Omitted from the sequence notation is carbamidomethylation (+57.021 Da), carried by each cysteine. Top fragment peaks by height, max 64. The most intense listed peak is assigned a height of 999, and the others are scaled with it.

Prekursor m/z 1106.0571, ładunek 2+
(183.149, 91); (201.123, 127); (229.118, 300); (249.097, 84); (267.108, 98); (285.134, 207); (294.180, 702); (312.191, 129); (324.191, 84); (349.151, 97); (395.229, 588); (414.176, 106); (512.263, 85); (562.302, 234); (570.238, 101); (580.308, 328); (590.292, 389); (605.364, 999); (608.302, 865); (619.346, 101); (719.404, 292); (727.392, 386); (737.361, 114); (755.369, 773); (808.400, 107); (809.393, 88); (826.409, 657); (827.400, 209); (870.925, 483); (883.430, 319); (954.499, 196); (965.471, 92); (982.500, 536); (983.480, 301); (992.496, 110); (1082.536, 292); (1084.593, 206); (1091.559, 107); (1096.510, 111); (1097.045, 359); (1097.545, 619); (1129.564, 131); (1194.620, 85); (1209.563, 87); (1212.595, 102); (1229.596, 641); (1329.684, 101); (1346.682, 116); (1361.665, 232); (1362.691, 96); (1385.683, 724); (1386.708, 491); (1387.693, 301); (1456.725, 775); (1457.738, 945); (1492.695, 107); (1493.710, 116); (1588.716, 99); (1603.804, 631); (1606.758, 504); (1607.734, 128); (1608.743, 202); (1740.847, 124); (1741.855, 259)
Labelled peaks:
294.180,y2 +FK
395.229,y3 +T
605.364,y5 +PL
719.404,y6 +N
1082.536,y9 +TMM
1229.596,y10 +F
1385.683,y12 +GV
1456.725,y13 +A
1603.804,y14 +F
1740.847,y15 +H
870.925,y15(2+)
229.118,b2 +EV
608.302,b5 +LEH
755.369,b6 +F
826.409,b7 +A
883.430,b8 +G
982.500,b9 +V
1129.564,b10 +F
1361.665,b12 +TM
1492.695,b13 +M
1606.758,b14 +N
983.480,y17-NH3(2+)
324.191,b3-H2O
590.292,b5-H2O
737.361,b6-H2O
808.400,b7-H2O
1212.595,b11-H2O
1588.716,b14-H2O
201.123,a2
580.308,a5
954.499,a9
1097.045,prec-H2O(2+)
1097.545,prec-NH3(2+)
249.097,EH-H2O internal
267.108,EH internal
285.134,HF internal
312.191,PLT internal
414.176,EHF internal
1457.738,y13 isotope
1493.710,b13 isotope
Candidates:
1) EVLEHFAGVFTMMNPLTFK, 0.99
Modifications: none
Calculated monoisotopic mass: 2210.0904 Da

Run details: Source organism: Homo sapiens. Sample details: strain: LoVo. Protease used: trypsin. Fragmentation type: HCD.